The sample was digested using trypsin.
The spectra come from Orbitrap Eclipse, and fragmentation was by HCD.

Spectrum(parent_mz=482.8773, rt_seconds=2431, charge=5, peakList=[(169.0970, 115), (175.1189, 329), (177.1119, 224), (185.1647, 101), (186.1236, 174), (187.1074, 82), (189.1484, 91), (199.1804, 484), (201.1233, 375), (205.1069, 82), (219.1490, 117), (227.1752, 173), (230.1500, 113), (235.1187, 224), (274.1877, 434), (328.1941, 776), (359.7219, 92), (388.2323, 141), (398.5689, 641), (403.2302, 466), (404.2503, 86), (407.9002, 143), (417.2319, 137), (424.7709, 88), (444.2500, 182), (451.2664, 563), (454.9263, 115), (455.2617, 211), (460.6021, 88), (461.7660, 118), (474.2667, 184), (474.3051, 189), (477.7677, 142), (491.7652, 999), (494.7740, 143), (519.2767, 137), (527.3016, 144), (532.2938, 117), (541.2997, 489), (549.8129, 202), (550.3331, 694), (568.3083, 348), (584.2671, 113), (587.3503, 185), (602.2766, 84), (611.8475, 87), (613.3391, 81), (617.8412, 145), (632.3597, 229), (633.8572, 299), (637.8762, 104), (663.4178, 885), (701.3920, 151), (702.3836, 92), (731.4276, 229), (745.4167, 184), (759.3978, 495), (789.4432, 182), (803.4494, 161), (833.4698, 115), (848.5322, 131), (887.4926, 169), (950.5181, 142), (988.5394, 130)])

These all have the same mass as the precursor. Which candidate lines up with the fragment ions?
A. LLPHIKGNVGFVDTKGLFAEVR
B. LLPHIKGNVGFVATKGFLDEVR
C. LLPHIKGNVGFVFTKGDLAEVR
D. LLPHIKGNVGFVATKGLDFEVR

LLPHIKGNVGFVFTKGDLAEVR, listed as C. Count of matched b and y ions: 7 for A, 6 for B, 14 for C and 6 for D.

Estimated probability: 99%
Fragment assignments:
175.1189  y1
199.1804  a2
227.1752  b2
274.1877  y2
403.2302  y3
444.2500  y8 2+
474.2667  y4
494.7740  y9 2+
568.3083  y10 2+
587.3503  y5
617.8412  y11 2+
702.3836  y6
759.3978  y7
887.4926  y8
988.5394  y9